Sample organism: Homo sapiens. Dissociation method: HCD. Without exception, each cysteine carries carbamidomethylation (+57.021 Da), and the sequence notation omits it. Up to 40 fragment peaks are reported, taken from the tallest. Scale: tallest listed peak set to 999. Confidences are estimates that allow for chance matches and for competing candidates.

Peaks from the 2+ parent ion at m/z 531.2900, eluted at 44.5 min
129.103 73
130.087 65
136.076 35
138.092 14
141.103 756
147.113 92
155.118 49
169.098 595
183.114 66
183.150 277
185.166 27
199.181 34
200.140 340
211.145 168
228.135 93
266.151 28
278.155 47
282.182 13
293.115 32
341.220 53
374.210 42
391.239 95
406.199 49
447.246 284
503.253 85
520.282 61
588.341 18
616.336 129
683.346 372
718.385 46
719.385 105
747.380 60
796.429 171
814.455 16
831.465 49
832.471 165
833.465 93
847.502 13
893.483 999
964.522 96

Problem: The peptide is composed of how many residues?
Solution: Length: 9 residues.

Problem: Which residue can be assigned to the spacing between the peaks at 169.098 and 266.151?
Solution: Delta = 97.053; match: proline (P) (residue mass 97.053).

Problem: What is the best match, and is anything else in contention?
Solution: PAPLYELMK
Confidence: confident

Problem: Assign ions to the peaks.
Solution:
mz,ion
129.103,y1-H2O
130.087,y1-NH3
136.076,imm(Y)
141.103,a2
147.113,y1
169.098,b2
183.150,int(PL-CO)
211.145,int(PL)
266.151,b3
278.155,y2
282.182,int(APL)
293.115,int(YE)
374.210,y3-NH3
391.239,y3
406.199,int(LYE)
447.246,y7++
503.253,y4-NH3
520.282,y4
616.336,int(PLYEL)
683.346,y5
747.380,int(PLYELM)
796.429,y6
893.483,y7
964.522,y8

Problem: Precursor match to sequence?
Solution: Calculated m/z: 531.2886; error: +2.6 ppm.

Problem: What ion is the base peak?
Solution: m/z 893.483 corresponds to y7, i.e. the last 7 residues (PLYELMK), charge 1+.

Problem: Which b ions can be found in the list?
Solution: b2 and b3.